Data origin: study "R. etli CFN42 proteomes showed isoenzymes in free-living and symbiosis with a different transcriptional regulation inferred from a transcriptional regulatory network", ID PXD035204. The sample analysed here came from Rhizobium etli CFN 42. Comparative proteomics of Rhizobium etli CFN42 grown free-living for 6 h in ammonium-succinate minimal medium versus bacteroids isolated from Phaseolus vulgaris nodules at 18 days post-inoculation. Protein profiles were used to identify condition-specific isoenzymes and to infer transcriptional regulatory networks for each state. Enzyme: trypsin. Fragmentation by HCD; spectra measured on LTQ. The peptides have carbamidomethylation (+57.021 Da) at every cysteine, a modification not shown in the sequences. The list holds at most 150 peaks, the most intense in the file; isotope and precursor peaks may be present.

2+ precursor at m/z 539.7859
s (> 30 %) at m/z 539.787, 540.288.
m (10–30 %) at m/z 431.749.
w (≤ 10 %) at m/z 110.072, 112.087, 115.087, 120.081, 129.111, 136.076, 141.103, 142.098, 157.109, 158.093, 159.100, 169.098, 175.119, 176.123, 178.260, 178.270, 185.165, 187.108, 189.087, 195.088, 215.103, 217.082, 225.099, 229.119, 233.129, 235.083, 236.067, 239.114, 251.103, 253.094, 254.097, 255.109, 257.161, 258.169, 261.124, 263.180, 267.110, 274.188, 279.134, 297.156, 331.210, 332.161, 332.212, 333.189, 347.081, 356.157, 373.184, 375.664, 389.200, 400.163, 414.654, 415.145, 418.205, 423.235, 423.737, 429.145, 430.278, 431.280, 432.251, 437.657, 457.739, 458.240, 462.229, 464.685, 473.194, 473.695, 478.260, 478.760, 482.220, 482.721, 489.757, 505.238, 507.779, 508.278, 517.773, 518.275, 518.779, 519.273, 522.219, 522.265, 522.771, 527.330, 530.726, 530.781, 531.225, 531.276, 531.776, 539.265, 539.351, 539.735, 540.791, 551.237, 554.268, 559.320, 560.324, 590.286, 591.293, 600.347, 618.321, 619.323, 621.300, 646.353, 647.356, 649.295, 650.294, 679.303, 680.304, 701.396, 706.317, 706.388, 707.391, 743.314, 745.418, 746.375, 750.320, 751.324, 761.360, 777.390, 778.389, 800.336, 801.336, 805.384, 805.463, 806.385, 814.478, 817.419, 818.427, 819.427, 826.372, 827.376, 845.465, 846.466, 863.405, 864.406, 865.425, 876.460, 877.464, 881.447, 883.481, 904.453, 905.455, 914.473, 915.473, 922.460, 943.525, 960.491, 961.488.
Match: TDRFEGVVR - 99%
Chemical formula: C46H75N15O15; Theoretical neutral mass: 1077.5567 Da; Precursor mass error: +0.5 ppm; Bonds covered: 7 of 8; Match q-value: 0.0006; Species: Rhizobium etli; Order not fixed by the main ion series: T1-D2
Assignments:
imm(R-NH3) 112.087
imm(F) 120.081
y1-H2O 157.109
y1-NH3 158.093
y1 175.119
y1 M+1 176.123
a2 189.087
b2 217.082
y2-NH3 257.161
y2 274.188
b3-NH3 356.157
b3 373.184
y7-NH3(2+) 423.235
y7-NH3(2+) M+1 423.737
y4 430.278
y4 M+1 431.280
y7(2+) 431.749
y7(2+) M+1 432.251
p-H2O(2+) 530.781
p-NH3(2+) 531.276
p-NH3(2+) M+1 531.776
p(2+) 539.787
p(2+) M+1 540.288
p(2+) M+2 540.791
y5 559.320
y5 M+1 560.324
a5 621.300
b5 649.295
b5 M+1 650.294
b6 706.317
y6 706.388
y6 M+1 707.391
a7 777.390
a7 M+1 778.389
b7 805.384
b7 M+1 806.385
y7-NH3 845.465
y7-NH3 M+1 846.466
a8 876.460
a8 M+1 877.464
b8 904.453
b8 M+1 905.455
y8-NH3 960.491
y8-NH3 M+1 961.488
Probably co-isolated: DHFCCALR/2 at m/z 539.73, with b2 253.094, b3 400.163, y4 519.273, y5 679.303, y6 826.372